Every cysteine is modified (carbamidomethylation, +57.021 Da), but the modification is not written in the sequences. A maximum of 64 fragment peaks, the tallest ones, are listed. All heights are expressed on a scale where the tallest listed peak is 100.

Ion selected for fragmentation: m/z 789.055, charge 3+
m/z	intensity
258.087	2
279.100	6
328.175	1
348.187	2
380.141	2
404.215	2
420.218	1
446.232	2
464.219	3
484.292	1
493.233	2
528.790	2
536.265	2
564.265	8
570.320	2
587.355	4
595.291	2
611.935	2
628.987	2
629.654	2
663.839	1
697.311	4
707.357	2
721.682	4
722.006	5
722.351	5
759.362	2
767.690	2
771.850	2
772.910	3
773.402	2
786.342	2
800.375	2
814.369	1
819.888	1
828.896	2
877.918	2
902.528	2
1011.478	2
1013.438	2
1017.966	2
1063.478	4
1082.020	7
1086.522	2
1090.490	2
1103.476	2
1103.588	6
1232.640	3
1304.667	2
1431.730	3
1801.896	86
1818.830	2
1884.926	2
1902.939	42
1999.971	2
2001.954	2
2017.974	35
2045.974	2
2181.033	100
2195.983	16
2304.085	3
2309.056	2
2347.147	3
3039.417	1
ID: AIYDTPCIQAESDKWQQALK
Certainty: confident, 99%
PTMs: only the fixed ones
Formula: C104H161N27O34S
Calculated mass: 2364.1420 Da
Explained intensity: 74%
Cleavages seen: 10 of 19
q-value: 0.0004
From protein: 26S proteasome non-ATPase regulatory subunit 12 (Psmd12, Q9D8W5)
Residues: 249-268
Taxon: Mus musculus
Precursor neutral mass: 2364.143 Da
Residues whose order the peaks leave open: A1-I2, P6-C7, Q9-A10, S12-W15, A18-K20
Annotated peaks: [(279.100, "YD internal"), (348.187, "b3"), (493.233, "IYDT internal"), (564.265, "b5"), (570.320, "y5-NH3"), (587.355, "y5"), (707.357, "y12-H2O++"), (772.910, "y13++"), (1017.966, "b17++"), (1082.020, "y18-H2O++"), (1103.588, "y9"), (1232.640, "y10"), (1431.730, "y12"), (1801.896, "y15"), (1884.926, "y16-H2O"), (1902.939, "y16"), (1999.971, "y17-H2O"), (2017.974, "y17"), (2181.033, "y18")]

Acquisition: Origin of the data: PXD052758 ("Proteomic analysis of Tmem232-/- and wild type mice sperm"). The sample originates from Mus musculus. Experimental condition: material: sperm from caudal epididymis; time: 8 weeks old; multiplexed genotypes: Tmem232 knockout and wild type. The digest was prepared with trypsin. The instrument used was timsTOF Pro. Multiply charged fragments may be listed at their singly charged m/z, since the data were charge-deconvoluted.